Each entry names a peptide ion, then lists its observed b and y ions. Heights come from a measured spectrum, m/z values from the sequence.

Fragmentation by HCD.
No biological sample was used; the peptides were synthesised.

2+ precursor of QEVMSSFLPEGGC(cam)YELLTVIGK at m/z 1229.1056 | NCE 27
204.1343 / 12 y(2)
258.1085 / 13 b(2)
317.2183 / 27 y(3)
357.1768 / 32 b(3)
416.2867 / 11 y(4)
488.2173 / 14 b(4)
517.3344 / 20 y(5)
575.2494 / 12 b(5)
630.4185 / 10 y(6)
743.5026 / 9 y(7)
768.3923 / 10 y(14)^2
809.3498 / 11 b(7)
922.4339 / 25 b(8)
1535.7775 / 100 y(14)
1648.8615 / 16 y(15)

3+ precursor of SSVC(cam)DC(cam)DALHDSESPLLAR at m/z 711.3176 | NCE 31
175.0713 / 27 b(2)
175.1190 / 12 y(1)
246.1561 / 9 y(2)
274.1397 / 5 b(3)
285.1921 / 5 y(5)^2
328.7081 / 1 y(6)^2
359.2401 / 6 y(3)
472.3242 / 4 y(4)
549.1973 / 1 b(5)
562.7884 / 32 y(10)^2
569.3770 / 23 y(5)
619.3304 / 6 y(11)^2
654.8489 / 11 y(12)^2
656.4090 / 22 y(6)
709.2280 / 1 b(6)
785.4516 / 8 y(7)
792.3777 / 31 y(14)^2
849.8912 / 52 y(15)^2
872.4836 / 31 y(8)
929.9066 / 100 y(16)^2
979.4407 / 18 y(17)^2
987.5106 / 41 y(9)
1022.9568 / 2 y(18)^2
1124.5695 / 41 y(10)
1237.6536 / 10 y(11)
1308.6907 / 4 y(12)
1423.7175 / 3 y(13)
1698.7751 / 1 y(15)

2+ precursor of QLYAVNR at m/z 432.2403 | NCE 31
175.1190 / 15 y(1)
242.1499 / 5 b(2)
289.1619 / 18 y(2)
311.6690 / 3 y(5)^2
388.2303 / 34 y(3)
405.2133 / 2 b(3)
459.2674 / 68 y(4)
622.3307 / 100 y(5)
735.4148 / 9 y(6)

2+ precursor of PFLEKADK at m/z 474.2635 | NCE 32
147.1128 / 15 y(1)
245.1284 / 52 b(2)
262.1397 / 11 y(2)
333.1768 / 21 y(3)
343.6972 / 1 b(6)^2
352.2029 / 2 y(6)^2
358.2125 / 11 b(3)
401.2107 / 3 b(7)^2
425.7371 / 11 y(7)^2
461.2718 / 27 y(4)
487.2551 / 8 b(4)
590.3144 / 35 y(5)
615.3501 / 3 b(5)
686.3872 / 7 b(6)
703.3985 / 100 y(6)
801.4141 / 8 b(7)
850.4669 / 83 y(7)